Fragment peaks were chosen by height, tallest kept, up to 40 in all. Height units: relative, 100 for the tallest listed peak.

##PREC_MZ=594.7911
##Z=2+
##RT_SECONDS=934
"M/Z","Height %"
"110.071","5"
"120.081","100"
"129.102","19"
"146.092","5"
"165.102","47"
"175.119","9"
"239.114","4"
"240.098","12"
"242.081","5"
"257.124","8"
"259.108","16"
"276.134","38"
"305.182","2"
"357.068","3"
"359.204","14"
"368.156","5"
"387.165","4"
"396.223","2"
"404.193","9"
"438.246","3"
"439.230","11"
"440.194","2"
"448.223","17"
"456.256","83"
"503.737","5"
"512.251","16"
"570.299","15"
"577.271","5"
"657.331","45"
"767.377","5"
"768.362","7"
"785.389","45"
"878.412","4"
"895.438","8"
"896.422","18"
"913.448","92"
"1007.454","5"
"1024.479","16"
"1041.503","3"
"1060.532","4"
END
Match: FQQQSNPPSR
Chance of being right: 0.99
Error: -0.6 ppm
Explained intensity: 81%
Backbone bonds with an ion: 8 of 9
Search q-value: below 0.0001
Protein: Protein TANC1 (TANC1, Q9C0D5)
Matched peaks:
immonium F 120.081
y1+ 175.119
internal QQ 257.124
b2-NH3+ 259.108
b2+ 276.134
y3+ 359.204
b3-NH3+ 387.165
b3+ 404.193
y4-H2O+ 438.246
y4-NH3+ 439.230
y8-H2O++ 448.223
y4+ 456.256
y9-H2O++ 512.251
y5+ 570.299
y6+ 657.331
y7-H2O+ 767.377
y7-NH3+ 768.362
y7+ 785.389
y8-H2O+ 895.438
y8-NH3+ 896.422
y8+ 913.448
y9-NH3+ 1024.479
y9+ 1041.503

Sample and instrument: Taxon: Homo sapiens. Proteolysis: trypsin. Fragmentation by HCD.